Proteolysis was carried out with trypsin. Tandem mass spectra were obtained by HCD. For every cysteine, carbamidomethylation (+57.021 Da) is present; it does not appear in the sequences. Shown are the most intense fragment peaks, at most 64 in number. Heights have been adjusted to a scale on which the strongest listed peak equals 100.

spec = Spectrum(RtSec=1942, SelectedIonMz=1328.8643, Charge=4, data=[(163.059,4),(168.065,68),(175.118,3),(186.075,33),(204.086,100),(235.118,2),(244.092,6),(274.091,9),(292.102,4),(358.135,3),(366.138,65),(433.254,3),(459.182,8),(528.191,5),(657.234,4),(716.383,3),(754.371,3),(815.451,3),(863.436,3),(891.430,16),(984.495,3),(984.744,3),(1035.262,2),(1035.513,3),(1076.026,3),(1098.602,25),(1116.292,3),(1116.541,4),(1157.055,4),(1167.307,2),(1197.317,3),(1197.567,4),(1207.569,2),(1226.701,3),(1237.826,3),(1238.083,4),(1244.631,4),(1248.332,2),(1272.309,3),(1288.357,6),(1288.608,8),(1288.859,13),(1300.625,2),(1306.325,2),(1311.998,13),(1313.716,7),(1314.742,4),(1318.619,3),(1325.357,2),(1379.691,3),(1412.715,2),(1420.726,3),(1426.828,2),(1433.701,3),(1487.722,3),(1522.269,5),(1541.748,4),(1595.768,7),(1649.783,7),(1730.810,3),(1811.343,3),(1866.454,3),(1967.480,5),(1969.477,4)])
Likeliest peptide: DQNTPVVHPPPTPGSCGHGGVVNISKPSVVQLNWR, glycosylated (about 1582 Da of glycan, composition uncertain) (confidence 90%)
Precursor neutral mass: 5311.428 Da
Ions assigned: 175.118 is y1; 716.383 is y5; 815.451 is y6; 1098.602 is y9; 1226.701 is y10; 1420.726 is y27++; 244.092 is b2; 358.135 is b3; 459.182 is b4; 754.371 is b7; 891.430 is b8; 863.436 is a8; 168.065 is HexNAc-2H2O; 186.075 is HexNAc-H2O; 204.086 is HexNAc; 366.138 is HexHexNAc; 528.191 is Hex2HexNAc; 1311.998 is Y1+++; 1379.691 is Y2+++; 1433.701 is Y3+++; 1487.722 is Y4+++; 1541.748 is Y5+++; 1967.480 is Y1++; 235.118 is HP internal; 433.254 is PVVH internal